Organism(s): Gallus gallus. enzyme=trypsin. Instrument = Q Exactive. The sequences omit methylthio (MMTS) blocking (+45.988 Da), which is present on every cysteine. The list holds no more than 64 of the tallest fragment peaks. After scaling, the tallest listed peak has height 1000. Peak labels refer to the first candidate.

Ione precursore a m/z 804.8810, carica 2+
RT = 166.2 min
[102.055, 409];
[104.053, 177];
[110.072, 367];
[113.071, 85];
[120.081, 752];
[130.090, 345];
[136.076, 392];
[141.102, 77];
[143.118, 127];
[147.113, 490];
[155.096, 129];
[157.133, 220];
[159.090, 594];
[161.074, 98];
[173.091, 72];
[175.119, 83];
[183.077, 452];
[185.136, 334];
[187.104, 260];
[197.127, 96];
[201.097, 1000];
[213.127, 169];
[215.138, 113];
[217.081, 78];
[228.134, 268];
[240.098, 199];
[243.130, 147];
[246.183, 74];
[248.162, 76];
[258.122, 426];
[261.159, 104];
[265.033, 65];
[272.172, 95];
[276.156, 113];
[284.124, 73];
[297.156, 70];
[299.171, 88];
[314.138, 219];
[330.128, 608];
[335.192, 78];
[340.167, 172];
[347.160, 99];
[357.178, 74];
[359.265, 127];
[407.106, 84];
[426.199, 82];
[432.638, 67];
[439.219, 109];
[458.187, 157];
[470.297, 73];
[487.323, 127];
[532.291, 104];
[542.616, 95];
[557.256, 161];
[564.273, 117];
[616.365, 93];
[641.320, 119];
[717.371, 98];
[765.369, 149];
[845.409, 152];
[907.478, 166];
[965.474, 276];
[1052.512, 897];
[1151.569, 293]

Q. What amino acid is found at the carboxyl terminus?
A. Lysine (K).

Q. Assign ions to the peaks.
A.
147.113 y1 +K
246.183 y2 +V
359.265 y3 +L
487.323 y4 +Q
616.365 y5 +E
765.369 y6 +C
965.474 y8 +SL
1052.512 y9 +S
1151.569 y10 +V
330.128 b3 +[Acetyl]-SAE
458.187 b4 +Q
557.256 b5 +V
470.297 y4-NH3
183.077 b2-H2O
102.055 a1
173.091 a2
357.178 int EQV
407.106 int CEQ

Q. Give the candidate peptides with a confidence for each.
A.
#1 [Acetyl]-SAEQVSSLCEQLVK - 0.99

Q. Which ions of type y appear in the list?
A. y1, y2, y3, y4, y5, y6, y8, y9 and y10.

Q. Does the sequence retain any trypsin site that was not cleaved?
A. It has none.

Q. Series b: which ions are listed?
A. b3, b4 and b5.

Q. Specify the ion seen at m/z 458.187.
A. m/z 458.187 is b4: the first 4 residues (SAEQ), charge 1+.